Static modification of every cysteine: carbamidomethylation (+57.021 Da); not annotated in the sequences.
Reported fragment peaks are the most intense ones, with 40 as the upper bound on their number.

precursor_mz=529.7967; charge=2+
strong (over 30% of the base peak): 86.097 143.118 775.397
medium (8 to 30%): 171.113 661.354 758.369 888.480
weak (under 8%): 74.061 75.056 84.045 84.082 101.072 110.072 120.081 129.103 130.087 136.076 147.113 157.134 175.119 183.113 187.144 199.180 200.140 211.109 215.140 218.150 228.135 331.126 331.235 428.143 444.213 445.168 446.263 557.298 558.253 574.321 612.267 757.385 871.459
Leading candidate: GIINSQDLAK
Match confidence: firm
Next best: none
PTMs: none
Explained intensity: 88%
Precursor neutral mass: 1057.579 Da
Residues the ladder does not order: G1-I2
Assigned peaks: imm. L/I = 86.097; a2+ = 143.118; y7+ = 775.397; y6+ = 661.354; b2+ = 171.113; y8+ = 888.480; y7-NH3+ = 758.369; y1+ = 147.113; y3+ = 331.235; y4+ = 446.263; NSQD internal = 445.168; IN internal = 228.135; imm. K-NH3 = 84.082; y2+ = 218.150; y1-H2O+ = 129.103; SQD internal = 331.126; y5+ = 574.321; y2-H2O+ = 200.140; imm. Q = 101.072; y1-NH3+ = 130.087; imm. Q-NH3 = 84.045; y7-H2O+ = 757.385; y5-NH3+ = 557.298; SQDL internal = 444.213; y8-NH3+ = 871.459

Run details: Species: Fusarium graminearum. Sample conditions: extract: stress granule-enriched fraction. Peptides were produced with trypsin as the protease. Source instrument: Q Exactive.